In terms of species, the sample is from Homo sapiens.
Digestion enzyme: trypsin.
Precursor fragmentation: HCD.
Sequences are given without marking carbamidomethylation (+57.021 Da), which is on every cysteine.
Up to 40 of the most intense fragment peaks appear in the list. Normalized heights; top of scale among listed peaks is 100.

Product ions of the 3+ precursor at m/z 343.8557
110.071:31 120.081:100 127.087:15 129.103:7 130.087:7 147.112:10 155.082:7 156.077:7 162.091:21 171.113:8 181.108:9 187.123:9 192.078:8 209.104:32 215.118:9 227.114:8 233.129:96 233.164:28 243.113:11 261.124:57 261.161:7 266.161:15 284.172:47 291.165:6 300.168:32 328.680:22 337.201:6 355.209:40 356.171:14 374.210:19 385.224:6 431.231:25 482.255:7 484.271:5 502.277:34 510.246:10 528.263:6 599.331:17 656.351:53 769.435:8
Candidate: [Acetyl]-AFLGPFAHK (very high)
Elemental formula: C51H72N12O11
Theoretical neutral mass: 1028.5444 Da
Share of listed intensity explained: 89%
Bond coverage: 7 of 8
Source protein: Semaphorin-3B (SEMA3B, Q13214)
Position in protein: 350-358
Species: Homo sapiens
Order taken from the database: A1-F2
Peak identities: [(110.071, "imm. H"), (120.081, "imm. F"), (127.087, "int GP-28"), (129.103, "y1-18"), (130.087, "y1-17"), (147.112, "y1"), (155.082, "int GP"), (171.113, "int LG"), (181.108, "int AH-28"), (209.104, "int AH"), (233.129, "a2"), (233.164, "int FL-28"), (243.113, "b2-18"), (261.124, "b2"), (261.161, "int FL"), (266.161, "y2-18"), (284.172, "y2"), (300.168, "y5^2"), (328.680, "y6^2"), (337.201, "y3-18"), (355.209, "y3"), (356.171, "int FAH"), (374.210, "b3"), (385.224, "y7^2"), (431.231, "b4"), (484.271, "y4-18"), (502.277, "y4"), (599.331, "y5"), (656.351, "y6"), (769.435, "y7")]